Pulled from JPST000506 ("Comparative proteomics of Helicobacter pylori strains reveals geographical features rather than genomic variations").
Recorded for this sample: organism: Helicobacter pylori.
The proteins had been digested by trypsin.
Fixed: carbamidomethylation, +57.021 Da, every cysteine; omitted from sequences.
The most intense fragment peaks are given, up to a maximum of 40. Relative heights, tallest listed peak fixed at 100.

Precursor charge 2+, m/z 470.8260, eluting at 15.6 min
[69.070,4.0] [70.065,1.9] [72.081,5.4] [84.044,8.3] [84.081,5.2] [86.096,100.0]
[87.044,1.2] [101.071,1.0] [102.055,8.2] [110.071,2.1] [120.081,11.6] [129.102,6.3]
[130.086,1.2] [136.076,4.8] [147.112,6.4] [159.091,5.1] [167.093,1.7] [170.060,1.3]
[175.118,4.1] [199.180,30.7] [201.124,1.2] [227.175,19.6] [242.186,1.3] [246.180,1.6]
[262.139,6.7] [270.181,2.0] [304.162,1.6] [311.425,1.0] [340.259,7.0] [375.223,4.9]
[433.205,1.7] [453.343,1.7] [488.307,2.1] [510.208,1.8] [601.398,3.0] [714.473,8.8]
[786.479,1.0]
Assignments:
y1 +K 147.112
y2 +D 262.139
y3 +I 375.223
y4 +L 488.307
y6 +LL 714.473
b2 +II 227.175
b3 +L 340.259
b4 +L 453.343
y1-H2O 129.102
y1-NH3 130.086
a2 199.180
immonium K-NH3 84.081
immonium L/I 86.096
Interpretation: IILLLIDK [99%]
Molecular formula: C46H85N9O11 | Bonds covered: 6 of 7 | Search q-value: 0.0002 | Protein: Thymidylate kinase (tmk, O26009) | Protein's organism: Helicobacter pylori | Observed mass: 939.637 Da | Stretches of unproven order: none